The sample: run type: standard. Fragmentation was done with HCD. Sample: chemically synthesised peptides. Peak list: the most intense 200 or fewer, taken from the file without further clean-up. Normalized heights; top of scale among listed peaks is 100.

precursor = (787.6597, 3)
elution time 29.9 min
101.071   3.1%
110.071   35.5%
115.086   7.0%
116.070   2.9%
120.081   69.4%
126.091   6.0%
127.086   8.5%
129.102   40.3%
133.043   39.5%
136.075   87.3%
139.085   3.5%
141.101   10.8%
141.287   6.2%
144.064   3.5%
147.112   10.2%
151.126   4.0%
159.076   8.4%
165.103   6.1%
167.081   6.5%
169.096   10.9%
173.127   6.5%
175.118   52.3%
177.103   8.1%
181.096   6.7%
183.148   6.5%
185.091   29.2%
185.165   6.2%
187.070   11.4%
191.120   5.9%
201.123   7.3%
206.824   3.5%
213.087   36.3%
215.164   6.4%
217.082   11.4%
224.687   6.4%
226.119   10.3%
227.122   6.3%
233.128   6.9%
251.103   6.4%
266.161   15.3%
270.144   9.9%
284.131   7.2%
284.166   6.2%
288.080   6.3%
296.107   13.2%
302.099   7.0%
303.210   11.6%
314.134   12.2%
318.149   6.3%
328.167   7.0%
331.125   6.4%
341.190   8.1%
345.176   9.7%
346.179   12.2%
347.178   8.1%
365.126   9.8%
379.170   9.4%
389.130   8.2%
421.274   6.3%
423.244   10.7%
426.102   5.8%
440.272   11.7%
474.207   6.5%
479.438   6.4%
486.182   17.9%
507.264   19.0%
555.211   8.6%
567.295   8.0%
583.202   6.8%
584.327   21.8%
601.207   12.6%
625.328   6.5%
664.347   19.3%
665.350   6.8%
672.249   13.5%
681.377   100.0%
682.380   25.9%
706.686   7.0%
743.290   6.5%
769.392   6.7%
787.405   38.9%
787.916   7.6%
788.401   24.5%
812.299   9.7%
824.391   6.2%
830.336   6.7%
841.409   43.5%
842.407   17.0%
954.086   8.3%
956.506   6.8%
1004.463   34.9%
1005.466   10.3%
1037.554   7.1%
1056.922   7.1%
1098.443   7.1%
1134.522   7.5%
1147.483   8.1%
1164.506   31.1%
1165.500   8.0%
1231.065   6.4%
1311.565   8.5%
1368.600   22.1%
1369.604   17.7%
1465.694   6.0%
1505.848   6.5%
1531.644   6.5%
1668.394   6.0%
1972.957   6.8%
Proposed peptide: PDTGDDAASYGFC[Carbamidomethyl]YC[Carbamidomethyl]PGSHKR
Probability: 0.99
Molecular formula: C99H141N29O35S2 | Calculated mass: 2359.9586 Da | Mass error: -0.6 ppm | Bond coverage: 17 of 20 | Neutral mass: 2359.957 Da | Stretches of unproven order: P1-D2, G4-D5, G17-S18
Matched peaks: 175.118 -> y1, 303.210 -> y2, 440.272 -> y3, 584.327 -> y5, 681.377 -> y6, 341.190 -> y6 2+, 841.409 -> y7, 1004.463 -> y8, 1164.506 -> y9, 1311.565 -> y10, 1368.600 -> y11, 1531.644 -> y12, 213.087 -> b2, 314.134 -> b3, 486.182 -> b5, 601.207 -> b6, 672.249 -> b7, 743.290 -> b8, 423.244 -> y3-NH3, 567.295 -> y5-NH3, 664.347 -> y6-NH3, 824.391 -> y7-NH3, 1147.483 -> y9-NH3, 583.202 -> b6-H2O, 812.299 -> b9-H2O, 185.091 -> a2, 159.076 -> internal TG, 187.070 -> internal DA, 217.082 -> internal DT, 251.103 -> internal SY, 266.161 -> internal HK, 288.080 -> internal GDD, 302.099 -> internal DDA, 365.126 -> internal GFC[Carbamidomethyl], 379.170 -> internal PGSH, 389.130 -> internal DTGD, 507.264 -> internal PGSHK, 110.071 -> Imm-H, 120.081 -> Imm-F, 133.043 -> Imm-C(cam), 136.075 -> Imm-Y, 665.350 -> y6-NH3 iso1, 682.380 -> y6 iso1, 842.407 -> y7 iso1, 1005.466 -> y8 iso1, 1165.500 -> y9 iso1, 1369.604 -> y11 iso1